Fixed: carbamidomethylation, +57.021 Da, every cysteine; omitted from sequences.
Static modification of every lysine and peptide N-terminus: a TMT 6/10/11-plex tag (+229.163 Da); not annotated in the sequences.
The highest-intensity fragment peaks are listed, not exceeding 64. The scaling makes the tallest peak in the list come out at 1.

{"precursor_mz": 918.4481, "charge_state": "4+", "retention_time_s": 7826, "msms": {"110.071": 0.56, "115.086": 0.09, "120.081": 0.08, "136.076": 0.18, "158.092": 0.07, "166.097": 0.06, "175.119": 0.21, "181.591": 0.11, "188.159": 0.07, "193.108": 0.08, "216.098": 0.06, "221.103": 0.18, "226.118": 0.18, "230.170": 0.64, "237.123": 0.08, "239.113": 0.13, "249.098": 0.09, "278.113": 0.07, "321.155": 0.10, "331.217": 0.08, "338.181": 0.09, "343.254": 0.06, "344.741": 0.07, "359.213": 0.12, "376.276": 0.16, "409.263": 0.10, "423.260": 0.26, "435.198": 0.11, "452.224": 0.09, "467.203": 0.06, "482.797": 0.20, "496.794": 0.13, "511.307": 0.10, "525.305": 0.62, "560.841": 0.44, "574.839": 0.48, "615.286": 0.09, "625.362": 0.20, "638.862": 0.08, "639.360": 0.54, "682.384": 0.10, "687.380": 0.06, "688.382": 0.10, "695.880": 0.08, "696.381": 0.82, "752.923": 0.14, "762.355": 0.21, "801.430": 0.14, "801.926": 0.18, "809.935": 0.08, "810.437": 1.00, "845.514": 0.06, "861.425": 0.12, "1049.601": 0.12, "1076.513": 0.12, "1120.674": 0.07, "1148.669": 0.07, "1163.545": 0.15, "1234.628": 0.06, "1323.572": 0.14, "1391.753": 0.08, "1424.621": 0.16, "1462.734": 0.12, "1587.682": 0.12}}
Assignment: EKEFGVENLDPQHTYTCSSQVFYNYR as its M+1 isotope (prob. 0.90)
Modified residues: only the fixed ones
Matched intensity: 77%
Cleavages seen: 20 of 25
Observed mass: 3669.763 Da (M+1 peak)
Fragment assignments: 810.437 -> b10++, 696.381 -> b8++, 230.170 -> whole tag, 525.305 -> b5++, 110.071 -> H immonium, 639.360 -> b7++, 574.839 -> b6++, 423.260 -> b3++, 175.119 -> y1, 762.355 -> y5, 221.103 -> internal HT-H2O, 801.926 -> b10-NH3++, 226.118 -> internal PQ, 136.076 -> Y immonium, 1424.621 -> y11, 1163.545 -> y9, 801.430 -> b10-H2O++, 752.923 -> b9++, 1323.572 -> y10, 496.794 -> b4++, 239.113 -> internal HT, 359.213 -> b1, 1587.682 -> y12, 1076.513 -> y8, 861.425 -> y6, 1049.601 -> b5, 435.198 -> y3-NH3, 321.155 -> y2-NH3, 338.181 -> y2, 452.224 -> y3, 615.286 -> y4, 120.081 -> F immonium, 1391.753 -> b8, 331.217 -> a1, 278.113 -> internal YN, 158.092 -> y1-NH3, 1148.669 -> b6, 1120.674 -> a6, 687.380 -> b8-H2O++, 845.514 -> b3, 216.098 -> internal SQ

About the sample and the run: Sample origin: Sus scrofa domesticus. The sample: material: lung tissue; tmt mix: control and hydrogen sulfide inhalation lung samples; fraction: fraction 4. The peptides result from digestion with trypsin. Instrument: Orbitrap Fusion Lumos, HCD.